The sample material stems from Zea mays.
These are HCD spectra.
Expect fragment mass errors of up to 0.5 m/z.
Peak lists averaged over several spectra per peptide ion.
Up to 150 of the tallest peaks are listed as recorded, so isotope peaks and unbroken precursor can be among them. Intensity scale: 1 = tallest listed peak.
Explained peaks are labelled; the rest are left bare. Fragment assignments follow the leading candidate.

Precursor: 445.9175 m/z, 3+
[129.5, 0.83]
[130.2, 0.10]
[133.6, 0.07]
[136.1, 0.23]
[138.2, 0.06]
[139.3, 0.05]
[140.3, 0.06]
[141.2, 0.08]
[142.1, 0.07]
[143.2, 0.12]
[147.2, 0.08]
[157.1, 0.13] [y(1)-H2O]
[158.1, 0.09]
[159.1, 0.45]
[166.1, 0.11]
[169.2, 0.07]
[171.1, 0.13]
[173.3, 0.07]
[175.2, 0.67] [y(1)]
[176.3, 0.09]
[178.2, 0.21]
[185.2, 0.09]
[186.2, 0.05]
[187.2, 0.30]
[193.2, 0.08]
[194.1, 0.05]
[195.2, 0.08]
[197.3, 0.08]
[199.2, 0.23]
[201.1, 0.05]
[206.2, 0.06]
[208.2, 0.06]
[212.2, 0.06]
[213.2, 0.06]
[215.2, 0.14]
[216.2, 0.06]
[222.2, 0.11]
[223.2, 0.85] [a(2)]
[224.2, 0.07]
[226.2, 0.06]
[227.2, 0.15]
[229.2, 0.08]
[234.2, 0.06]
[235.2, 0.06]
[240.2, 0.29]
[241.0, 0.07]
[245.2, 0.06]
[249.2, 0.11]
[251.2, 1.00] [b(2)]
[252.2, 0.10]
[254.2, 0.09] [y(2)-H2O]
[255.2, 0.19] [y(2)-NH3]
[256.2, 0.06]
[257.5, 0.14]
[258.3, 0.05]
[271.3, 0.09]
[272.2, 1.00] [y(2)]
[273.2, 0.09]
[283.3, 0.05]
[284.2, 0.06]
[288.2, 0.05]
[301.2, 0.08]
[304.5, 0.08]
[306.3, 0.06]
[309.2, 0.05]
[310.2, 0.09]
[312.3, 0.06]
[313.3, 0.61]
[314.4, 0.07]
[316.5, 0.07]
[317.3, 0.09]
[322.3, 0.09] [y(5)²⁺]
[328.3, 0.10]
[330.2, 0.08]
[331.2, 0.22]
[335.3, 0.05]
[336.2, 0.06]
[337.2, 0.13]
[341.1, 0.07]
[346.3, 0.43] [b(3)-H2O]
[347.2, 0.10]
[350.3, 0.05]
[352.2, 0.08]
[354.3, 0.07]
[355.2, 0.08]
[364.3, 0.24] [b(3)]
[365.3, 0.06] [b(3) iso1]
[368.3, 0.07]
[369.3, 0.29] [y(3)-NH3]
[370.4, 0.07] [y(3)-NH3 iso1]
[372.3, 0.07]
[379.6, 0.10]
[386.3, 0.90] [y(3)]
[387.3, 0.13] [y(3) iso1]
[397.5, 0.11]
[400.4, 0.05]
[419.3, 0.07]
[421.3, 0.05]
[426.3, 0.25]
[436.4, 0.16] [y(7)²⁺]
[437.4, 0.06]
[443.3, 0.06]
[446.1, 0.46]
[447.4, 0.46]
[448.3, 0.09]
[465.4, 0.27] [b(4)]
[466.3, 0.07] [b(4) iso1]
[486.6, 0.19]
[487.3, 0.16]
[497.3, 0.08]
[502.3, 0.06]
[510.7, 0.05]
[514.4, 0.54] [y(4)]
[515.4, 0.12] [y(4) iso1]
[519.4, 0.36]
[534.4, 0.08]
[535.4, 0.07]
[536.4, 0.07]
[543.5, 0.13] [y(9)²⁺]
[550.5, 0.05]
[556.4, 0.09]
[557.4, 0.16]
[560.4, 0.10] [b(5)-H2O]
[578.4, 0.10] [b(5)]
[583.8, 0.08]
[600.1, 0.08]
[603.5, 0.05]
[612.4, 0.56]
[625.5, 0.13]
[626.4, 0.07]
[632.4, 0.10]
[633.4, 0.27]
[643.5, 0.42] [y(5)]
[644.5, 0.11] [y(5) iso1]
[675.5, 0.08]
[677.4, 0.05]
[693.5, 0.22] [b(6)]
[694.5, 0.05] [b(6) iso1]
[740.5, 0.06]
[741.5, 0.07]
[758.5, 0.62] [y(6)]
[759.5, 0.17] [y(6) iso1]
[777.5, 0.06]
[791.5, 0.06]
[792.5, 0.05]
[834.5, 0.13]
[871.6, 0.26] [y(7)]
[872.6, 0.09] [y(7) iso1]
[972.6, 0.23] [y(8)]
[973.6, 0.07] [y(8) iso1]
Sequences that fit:
  HLLTLDEKNPR | almost certain
Modified residues: none
Formula: C58H98N18O18
Backbone bonds with an ion: 9 of 10
Order taken from the database: H1-L2